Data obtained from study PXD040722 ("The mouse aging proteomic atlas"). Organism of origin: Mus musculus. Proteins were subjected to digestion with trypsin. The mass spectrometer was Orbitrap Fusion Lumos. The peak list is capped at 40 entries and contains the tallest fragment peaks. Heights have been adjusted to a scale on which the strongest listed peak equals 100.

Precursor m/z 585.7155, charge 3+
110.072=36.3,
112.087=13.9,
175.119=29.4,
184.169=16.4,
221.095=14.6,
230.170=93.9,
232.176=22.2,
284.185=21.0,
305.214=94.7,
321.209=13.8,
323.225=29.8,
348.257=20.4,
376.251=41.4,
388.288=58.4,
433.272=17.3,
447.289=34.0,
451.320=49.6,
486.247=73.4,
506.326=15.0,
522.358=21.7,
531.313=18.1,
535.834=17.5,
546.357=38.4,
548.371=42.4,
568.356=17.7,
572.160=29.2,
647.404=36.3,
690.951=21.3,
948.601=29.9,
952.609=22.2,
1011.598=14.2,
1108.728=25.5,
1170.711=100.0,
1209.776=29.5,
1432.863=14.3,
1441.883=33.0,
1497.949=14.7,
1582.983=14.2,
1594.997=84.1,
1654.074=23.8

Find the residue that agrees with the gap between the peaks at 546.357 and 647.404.
That is a gap of 101.047, so it matches threonine (T) (residue mass 101.048).

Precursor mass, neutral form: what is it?
1754.125 Da. Working: subtract the proton mass 1.00728 from the m/z, then multiply by 3.

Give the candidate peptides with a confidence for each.
1. (+304.21)-QITQK(+304.21)PK(+304.21): 0.95

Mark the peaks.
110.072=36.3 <n/a>,
112.087=13.9 <n/a>,
175.119=29.4 <n/a>,
184.169=16.4 <n/a>,
221.095=14.6 <n/a>,
230.170=93.9 <n/a>,
232.176=22.2 <n/a>,
284.185=21.0 <n/a>,
305.214=94.7 <cleaved tag>,
321.209=13.8 <n/a>,
323.225=29.8 <n/a>,
348.257=20.4 <n/a>,
376.251=41.4 <n/a>,
388.288=58.4 <n/a>,
433.272=17.3 <b1>,
447.289=34.0 <n/a>,
451.320=49.6 <y1>,
486.247=73.4 <n/a>,
506.326=15.0 <n/a>,
522.358=21.7 <n/a>,
531.313=18.1 <n/a>,
535.834=17.5 <n/a>,
546.357=38.4 <b2>,
548.371=42.4 <y2>,
568.356=17.7 <n/a>,
572.160=29.2 <n/a>,
647.404=36.3 <b3>,
690.951=21.3 <n/a>,
948.601=29.9 <n/a>,
952.609=22.2 <n/a>,
1011.598=14.2 <n/a>,
1108.728=25.5 <y4>,
1170.711=100.0 <n/a>,
1209.776=29.5 <y5>,
1432.863=14.3 <n/a>,
1441.883=33.0 <n/a>,
1497.949=14.7 <n/a>,
1582.983=14.2 <n/a>,
1594.997=84.1 <n/a>,
1654.074=23.8 <n/a>

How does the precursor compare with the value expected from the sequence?
A theoretical m/z of 585.7151 puts the error at +0.6 ppm.

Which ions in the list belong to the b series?
b1, b2 and b3.

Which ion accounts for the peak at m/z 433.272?
m/z 433.272 is due to b1, that is, the first residue (Q), charge 1+.